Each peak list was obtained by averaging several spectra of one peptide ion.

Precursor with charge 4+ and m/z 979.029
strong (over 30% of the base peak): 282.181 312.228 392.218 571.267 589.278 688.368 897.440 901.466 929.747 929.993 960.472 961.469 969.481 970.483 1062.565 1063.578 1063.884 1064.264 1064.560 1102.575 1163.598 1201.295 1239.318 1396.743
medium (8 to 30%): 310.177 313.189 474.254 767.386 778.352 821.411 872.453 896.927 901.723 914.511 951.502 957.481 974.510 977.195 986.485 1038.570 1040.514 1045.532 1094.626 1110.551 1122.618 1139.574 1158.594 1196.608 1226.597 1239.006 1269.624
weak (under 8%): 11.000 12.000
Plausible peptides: {"VVILGQDPYHGPGQAHGLAFSVRPGIAIPPSLLNMYK": "weak, 60%"}
Explained peaks:
ion	m/z
internal AIP	282.181
y2	310.177
b3	312.228
y8-18(2+)	474.254
precursor-18(4+)	974.510
y9-17	1045.532
y9	1062.565
y30(3+)	1063.578
b21-17(2+)	1064.560
b10	1122.618
y33(3+)	1163.598
y34(3+)	1201.295
y35(3+)	1239.006

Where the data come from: The sample material stems from Escherichia coli. Fragmentation by HCD.